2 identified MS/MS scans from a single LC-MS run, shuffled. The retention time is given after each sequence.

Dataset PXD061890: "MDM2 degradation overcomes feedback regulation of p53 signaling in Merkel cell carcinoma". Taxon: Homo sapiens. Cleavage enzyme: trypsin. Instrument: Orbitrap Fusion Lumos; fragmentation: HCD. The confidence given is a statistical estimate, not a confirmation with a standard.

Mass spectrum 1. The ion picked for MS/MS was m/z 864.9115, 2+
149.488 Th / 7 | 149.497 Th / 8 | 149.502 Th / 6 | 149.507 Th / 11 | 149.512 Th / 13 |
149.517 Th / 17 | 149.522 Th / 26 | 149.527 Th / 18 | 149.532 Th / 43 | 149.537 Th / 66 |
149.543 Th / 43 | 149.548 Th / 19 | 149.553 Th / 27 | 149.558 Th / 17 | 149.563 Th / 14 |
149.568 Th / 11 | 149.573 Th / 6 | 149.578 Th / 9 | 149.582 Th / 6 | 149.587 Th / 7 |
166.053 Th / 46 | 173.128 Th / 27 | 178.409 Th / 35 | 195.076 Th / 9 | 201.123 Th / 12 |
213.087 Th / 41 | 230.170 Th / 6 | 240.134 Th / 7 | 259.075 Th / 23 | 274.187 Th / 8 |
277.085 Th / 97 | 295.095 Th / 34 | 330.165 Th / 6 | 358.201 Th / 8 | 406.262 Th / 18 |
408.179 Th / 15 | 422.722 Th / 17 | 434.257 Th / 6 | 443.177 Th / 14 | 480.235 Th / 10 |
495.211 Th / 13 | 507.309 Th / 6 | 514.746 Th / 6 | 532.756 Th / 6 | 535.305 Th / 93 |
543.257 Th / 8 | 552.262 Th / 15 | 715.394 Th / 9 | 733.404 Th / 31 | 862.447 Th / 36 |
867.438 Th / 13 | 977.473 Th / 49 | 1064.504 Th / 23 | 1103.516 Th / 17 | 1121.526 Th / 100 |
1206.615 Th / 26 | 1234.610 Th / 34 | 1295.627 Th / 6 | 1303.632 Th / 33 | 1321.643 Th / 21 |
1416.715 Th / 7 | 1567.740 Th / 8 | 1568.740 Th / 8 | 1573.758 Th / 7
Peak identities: y1 +M(ox) (166.053), y2 +E (295.095), y3 +L (408.179), y4 +S (495.211), b1 +(tmtpro)-T (406.262), b2 +E (535.305), b4 +PT (733.404), b5 +E (862.447), b6 +D (977.473), b7 +S (1064.504), b8 +G (1121.526), b9 +I (1234.610), b10 +S (1321.643), y2-H2O (277.085), b4-H2O (715.394), b8-H2O (1103.516), b10-H2O (1303.632), b11-H2O (1416.715), a2 (507.309), a9 (1206.615), IS-CO internal (173.128), IS internal (201.123), SLE internal (330.165), PTED internal (443.177)
Ranked matches: {"(tmtpro)-TEPTEDSGISLEM(ox)": 0.99}
Recorded at 22.0 min

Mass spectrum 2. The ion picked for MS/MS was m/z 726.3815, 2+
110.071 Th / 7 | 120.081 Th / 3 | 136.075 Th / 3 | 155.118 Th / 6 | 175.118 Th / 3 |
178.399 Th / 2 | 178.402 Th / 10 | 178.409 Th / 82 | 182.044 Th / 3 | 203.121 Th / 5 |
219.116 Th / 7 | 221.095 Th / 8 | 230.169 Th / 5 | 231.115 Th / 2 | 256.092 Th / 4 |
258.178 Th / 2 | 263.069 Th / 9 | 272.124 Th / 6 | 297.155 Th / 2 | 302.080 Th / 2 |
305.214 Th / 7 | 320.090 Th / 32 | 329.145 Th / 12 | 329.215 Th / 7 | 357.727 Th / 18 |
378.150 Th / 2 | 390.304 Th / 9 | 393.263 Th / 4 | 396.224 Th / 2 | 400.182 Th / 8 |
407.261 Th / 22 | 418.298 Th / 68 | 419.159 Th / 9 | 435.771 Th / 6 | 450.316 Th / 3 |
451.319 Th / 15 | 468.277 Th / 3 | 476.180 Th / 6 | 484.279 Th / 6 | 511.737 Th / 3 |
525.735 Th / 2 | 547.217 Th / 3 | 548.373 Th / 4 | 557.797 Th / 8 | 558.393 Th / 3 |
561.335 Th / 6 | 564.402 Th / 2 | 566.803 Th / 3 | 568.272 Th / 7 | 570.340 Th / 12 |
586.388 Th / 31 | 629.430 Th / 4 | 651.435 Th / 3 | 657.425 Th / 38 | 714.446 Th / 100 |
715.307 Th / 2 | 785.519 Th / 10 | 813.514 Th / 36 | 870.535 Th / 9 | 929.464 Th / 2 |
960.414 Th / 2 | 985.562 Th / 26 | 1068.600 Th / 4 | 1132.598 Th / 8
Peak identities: y2 +MA (221.095), b1 +(tmtpro)-L (418.298), b3 +PA (586.388), b4 +A (657.425), b5 +G (714.446), b6 +V (813.514), b7 +G (870.535), b8 +D (985.562), b9 +M(ox) (1132.598), b9-CH4SO (1068.600), a1 (390.304), a3 (558.393), a4 (629.430), a6 (785.519), VM-CO internal (203.121), VM internal (231.115), DM(ox) internal (263.069), VGD internal (272.124), PAAG internal (297.155), GDM(ox) internal (320.090), GVGD internal (329.145), M(ox)VM internal (378.150), PAAGV internal (396.224), VGDM(ox) internal (419.159), tag ion (305.214)
Ranked matches: {"(tmtpro)-LPAAGVGDM(ox)VMA": 0.99}
Recorded at 44.9 min